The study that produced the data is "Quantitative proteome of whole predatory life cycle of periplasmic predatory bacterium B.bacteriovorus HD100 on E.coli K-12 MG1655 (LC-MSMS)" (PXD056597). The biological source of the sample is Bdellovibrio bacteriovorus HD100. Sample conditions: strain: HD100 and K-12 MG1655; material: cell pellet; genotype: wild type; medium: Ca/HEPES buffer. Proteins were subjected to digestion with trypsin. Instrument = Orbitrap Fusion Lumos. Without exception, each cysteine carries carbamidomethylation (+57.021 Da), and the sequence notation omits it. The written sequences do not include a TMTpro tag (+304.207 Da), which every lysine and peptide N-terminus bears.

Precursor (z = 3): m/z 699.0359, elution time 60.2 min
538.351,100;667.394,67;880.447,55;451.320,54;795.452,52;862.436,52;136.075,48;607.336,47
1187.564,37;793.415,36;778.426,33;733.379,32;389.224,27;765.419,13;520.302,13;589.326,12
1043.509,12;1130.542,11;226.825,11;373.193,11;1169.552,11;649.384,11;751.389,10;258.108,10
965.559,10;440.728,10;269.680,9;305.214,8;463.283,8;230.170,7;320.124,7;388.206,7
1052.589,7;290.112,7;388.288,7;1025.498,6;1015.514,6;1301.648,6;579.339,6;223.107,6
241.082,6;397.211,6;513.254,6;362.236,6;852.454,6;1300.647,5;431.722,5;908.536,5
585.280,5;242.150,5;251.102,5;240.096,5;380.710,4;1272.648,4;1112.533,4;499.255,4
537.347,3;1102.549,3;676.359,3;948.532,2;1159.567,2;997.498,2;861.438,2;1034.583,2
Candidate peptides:
  GTGSWSYSGIQESK (confident, 99%)
PTMs: only the fixed ones
Elemental formula: C80[13C]14H145N19[15N]4O30
Monoisotopic mass: 2094.0879 Da
Precursor error: -1.0 ppm
Explained intensity: 84%
Bonds covered: 13 of 13
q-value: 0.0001
Protein: Uncharacterized protein (Bd0498, Q6MQH0)
Position in protein: 134-147
Taxon: Bdellovibrio bacteriovorus
Neutral mass: 2094.086 Da
Residues whose order the peaks leave open: none
Annotation:
538.351,100 y2;667.394,67 y3;880.447,55 b6;451.320,54 y1;795.452,52 y4;862.436,52 b6-H2O;136.075,48 immonium Y;607.336,47 b4
1187.564,37 b9;793.415,36 b5;778.426,33 y4-NH3;733.379,32 ?;389.224,27 y4-H2O 2+;765.419,13 a5;520.302,13 b3;589.326,12 b4-H2O
1043.509,12 b7;1130.542,11 b8;226.825,11 ?;373.193,11 ?;1169.552,11 b9-H2O;649.384,11 y3-H2O;751.389,10 ?;258.108,10 internal QE
965.559,10 y6;440.728,10 ?;269.680,9 y2 2+;305.214,8 cleaved tag;463.283,8 b2;230.170,7 ?;320.124,7 ?;388.206,7 ?
1052.589,7 y7;290.112,7 ?;388.288,7 ?;1025.498,6 b7-H2O;1015.514,6 a7;1301.648,6 b10 M+1;579.339,6 a4;223.107,6 internal SY-CO
241.082,6 ?;397.211,6 ?;513.254,6 ?;362.236,6 b1;852.454,6 a6;1300.647,5 b10;431.722,5 ?;908.536,5 y5
585.280,5 ?;242.150,5 internal IQ;251.102,5 internal SY;240.096,5 internal QE-H2O;380.710,4 ?;1272.648,4 a10;1112.533,4 b8-H2O;499.255,4 ?
537.347,3 ?;1102.549,3 a8;676.359,3 ?;948.532,2 y6-NH3;1159.567,2 a9;997.498,2 ?;861.438,2 ?;1034.583,2 y7-H2O